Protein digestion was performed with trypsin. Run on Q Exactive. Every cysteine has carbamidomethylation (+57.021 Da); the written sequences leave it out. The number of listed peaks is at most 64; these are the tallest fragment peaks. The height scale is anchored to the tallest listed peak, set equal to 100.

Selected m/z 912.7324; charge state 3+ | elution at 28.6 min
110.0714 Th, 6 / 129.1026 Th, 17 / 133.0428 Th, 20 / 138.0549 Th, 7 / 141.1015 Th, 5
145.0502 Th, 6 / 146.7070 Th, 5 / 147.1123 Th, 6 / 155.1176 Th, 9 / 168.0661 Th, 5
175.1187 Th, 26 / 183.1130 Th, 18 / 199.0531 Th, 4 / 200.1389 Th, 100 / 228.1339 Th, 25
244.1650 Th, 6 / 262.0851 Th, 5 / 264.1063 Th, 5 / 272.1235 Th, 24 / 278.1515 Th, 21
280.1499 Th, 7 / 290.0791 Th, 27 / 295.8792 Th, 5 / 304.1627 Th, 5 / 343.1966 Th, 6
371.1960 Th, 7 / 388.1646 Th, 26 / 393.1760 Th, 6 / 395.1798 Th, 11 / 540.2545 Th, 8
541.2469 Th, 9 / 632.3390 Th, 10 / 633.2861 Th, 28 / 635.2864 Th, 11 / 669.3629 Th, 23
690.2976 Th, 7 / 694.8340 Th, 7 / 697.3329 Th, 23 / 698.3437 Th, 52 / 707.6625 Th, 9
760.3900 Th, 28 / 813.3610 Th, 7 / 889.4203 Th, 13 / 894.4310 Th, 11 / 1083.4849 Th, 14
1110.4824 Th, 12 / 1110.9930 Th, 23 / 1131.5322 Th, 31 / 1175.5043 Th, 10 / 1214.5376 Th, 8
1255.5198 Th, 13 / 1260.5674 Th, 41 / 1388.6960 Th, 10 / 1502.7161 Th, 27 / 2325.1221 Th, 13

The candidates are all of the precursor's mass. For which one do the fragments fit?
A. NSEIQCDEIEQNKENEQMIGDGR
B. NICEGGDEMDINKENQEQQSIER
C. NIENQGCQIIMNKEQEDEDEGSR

B fits best. Counting the matched b and y ions gives 2 for A, 13 for B and 2 for C.

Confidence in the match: very high
Peak assignments:
ion	m/z
a2	200.1389
y10	1260.5674
y9	1131.5322
y6	760.3900
internal-CE	290.0791
y12	1502.7161
y1	175.1187
b3	388.1646
b2	228.1339
y19++ iso1	1110.9930
imm(C(cam))	133.0428
y7	889.4203
y19++	1110.4824
y11	1388.6960
y5	632.3390
y11++	694.8340
y2	304.1627
internal-CE-CO	262.0851